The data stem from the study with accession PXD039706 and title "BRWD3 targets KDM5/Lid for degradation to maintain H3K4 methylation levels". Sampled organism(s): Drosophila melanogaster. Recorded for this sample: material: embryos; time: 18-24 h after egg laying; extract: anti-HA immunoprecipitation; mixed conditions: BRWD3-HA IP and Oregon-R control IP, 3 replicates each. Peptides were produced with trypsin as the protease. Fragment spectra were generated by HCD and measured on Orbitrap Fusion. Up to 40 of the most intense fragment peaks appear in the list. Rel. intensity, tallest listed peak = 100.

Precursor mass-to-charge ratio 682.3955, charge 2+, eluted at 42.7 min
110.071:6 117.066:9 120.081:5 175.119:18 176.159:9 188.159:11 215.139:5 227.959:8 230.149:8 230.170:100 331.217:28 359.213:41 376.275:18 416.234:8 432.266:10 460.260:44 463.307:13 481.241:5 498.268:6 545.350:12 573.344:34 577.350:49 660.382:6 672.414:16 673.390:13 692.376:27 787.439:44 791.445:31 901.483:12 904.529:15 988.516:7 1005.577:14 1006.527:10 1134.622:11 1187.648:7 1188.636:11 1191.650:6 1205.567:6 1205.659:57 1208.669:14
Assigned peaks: 376.28 y1+ | 463.31 y2+ | 577.35 y3+ | 692.38 y4+ | 791.45 y5+ | 904.53 y6+ | 1005.58 y7+ | 359.21 b1+ | 460.26 b2+ | 573.34 b3+ | 672.41 b4+ | 787.44 b5+ | 901.48 b6+ | 988.52 b7+ | 331.22 a1+ | 432.27 a2+ | 545.35 a3+ | 673.39 p-H2O++ | 215.14 internal TI | 230.17 intact tag
Call: [+229.1629]-ETIVDNSK[+229.1629] [secure, 99%]
Modifications: a TMT 6/10/11-plex tag on the N-terminus and a TMT 6/10/11-plex tag on K8
Calculated monoisotopic mass: 1362.7760 Da
Precursor error: +0.3 ppm
Matched intensity: 71%
Backbone bonds with an ion: 7 of 7
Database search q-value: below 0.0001
From protein: Bifocal, isoform F (bif, M9PHA0)
Species: Drosophila melanogaster
Neutral mass: 1362.776 Da